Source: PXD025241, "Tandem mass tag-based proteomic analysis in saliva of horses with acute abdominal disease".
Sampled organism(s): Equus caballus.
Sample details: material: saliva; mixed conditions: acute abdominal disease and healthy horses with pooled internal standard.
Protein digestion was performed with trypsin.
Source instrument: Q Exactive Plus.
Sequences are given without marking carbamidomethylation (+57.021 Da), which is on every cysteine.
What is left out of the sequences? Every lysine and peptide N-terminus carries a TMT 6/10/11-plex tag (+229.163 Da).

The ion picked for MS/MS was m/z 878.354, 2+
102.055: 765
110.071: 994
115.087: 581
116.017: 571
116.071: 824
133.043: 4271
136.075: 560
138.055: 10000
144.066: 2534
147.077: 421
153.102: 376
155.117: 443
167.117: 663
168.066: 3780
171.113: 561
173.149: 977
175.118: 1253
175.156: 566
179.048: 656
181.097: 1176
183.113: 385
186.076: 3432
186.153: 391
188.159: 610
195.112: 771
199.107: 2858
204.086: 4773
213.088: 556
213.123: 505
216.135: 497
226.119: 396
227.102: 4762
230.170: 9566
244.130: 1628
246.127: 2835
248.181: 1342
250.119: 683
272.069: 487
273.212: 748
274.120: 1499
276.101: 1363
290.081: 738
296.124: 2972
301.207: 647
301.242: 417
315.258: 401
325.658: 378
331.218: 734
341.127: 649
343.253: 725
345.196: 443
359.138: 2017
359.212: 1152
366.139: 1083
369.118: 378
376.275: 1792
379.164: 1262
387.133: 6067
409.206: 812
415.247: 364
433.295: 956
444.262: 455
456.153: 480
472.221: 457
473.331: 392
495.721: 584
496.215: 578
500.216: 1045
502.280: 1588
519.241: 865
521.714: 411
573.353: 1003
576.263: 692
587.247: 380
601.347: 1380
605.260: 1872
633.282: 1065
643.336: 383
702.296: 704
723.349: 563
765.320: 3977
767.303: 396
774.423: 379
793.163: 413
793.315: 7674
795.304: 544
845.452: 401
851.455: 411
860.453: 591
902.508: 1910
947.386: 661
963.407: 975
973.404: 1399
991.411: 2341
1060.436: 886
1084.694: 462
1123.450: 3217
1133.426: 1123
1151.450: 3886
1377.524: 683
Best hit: ECGGCPTCPECLS [99%]
Theoretical neutral mass: 1754.6935 Da
Backbone bonds with an ion: 8 of 12
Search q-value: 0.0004
Observed mass: 1754.693 Da
Fragment matches:
230.17: cleaved tag
793.32: b5+
133.04: immonium C(cam)
765.32: a5+
1151.45: b8+
1123.45: a8+
991.41: b7+
605.26: y5+
973.40: b7-H2O+
379.16: y3+
359.21: b1+
1133.43: b8-H2O+
633.28: b4+
519.24: b2+
102.06: immonium E
331.22: a1+
576.26: b3+
1377.52: b10+
587.25: y5-H2O+